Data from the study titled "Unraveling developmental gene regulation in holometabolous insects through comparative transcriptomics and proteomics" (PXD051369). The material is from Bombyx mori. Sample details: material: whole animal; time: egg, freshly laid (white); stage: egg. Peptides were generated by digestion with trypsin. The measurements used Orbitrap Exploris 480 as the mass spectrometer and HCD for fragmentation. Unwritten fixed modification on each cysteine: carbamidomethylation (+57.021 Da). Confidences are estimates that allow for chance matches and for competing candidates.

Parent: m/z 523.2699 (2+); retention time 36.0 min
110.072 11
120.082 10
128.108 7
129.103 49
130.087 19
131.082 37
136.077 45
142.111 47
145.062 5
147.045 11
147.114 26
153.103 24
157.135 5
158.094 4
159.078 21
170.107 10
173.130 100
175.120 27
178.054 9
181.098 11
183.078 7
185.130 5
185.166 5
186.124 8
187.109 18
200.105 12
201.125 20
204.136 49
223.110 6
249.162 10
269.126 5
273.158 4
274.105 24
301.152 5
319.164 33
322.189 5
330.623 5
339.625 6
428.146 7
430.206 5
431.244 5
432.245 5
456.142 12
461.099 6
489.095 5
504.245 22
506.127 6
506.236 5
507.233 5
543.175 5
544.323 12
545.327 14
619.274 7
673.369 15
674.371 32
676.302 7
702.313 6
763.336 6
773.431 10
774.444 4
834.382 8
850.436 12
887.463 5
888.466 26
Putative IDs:
1. SADVELQQR (confidence 99%)
Precursor mass error: +5.0 ppm | Intensity explained: 16% | Bond coverage: 6 of 8 | Organism: Bombyx mori | Neutral mass: 1044.525 Da
Assignments:
131.082	a2
158.094	y1-NH3
159.078	b2
175.120	y1
274.105	b3
431.244	y3
544.323	y4
673.369	y5
887.463	y7